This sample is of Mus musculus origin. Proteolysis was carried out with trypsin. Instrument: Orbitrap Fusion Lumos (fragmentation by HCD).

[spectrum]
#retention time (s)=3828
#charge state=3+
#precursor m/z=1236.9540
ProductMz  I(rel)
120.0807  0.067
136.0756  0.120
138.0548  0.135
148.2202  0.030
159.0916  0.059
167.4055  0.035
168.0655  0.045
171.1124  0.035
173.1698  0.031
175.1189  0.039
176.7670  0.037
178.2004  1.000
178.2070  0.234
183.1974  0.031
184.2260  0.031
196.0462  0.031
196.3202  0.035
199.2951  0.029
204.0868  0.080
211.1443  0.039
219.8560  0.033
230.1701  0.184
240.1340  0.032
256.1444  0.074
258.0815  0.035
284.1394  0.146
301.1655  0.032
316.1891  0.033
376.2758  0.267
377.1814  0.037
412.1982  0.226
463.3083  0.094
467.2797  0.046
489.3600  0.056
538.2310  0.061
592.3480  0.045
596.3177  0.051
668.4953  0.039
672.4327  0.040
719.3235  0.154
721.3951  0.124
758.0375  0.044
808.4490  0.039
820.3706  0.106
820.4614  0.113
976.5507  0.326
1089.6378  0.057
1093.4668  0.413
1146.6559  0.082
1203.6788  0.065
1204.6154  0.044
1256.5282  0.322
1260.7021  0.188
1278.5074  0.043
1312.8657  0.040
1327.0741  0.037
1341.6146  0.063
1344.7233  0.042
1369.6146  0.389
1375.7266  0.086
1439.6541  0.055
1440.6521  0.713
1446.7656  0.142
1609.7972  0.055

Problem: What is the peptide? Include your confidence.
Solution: [TMT6plex]-MNEDTGTDYLAPWQLAQVADGGGIGVVEESK[TMT6plex]
Confidence: firm, 99%
Competing matches: none

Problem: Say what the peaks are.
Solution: b11 (1440.6521), b8 (1093.4668), b10 (1369.6146), y7 (976.5507), b9 (1256.5282), y1 (376.2758), int PWQ (412.1982), y11 (1260.7021), intact tag (230.1701), b4 (719.3235), int PW (284.1394), y13 (1446.7656), y4 (721.3951), immonium Y (136.0756), y5 (820.4614), b5 (820.3706), y2 (463.3083), y12 (1375.7266), y9 (1146.6559), int PW-CO (256.1444), y10 (1203.6788), a10 (1341.6146), immonium W (159.0916), y8 (1089.6378), int PWQLA (596.3177), y3 (592.3480), int VA (171.1124)

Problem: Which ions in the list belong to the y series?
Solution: y1, y2, y3, y4, y5, y7, y8, y9, y10, y11, y12 and y13.

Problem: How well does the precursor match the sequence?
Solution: The expected m/z is 1236.9538, making the error +0.2 ppm.

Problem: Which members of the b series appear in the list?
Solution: b4, b5, b8, b9, b10 and b11.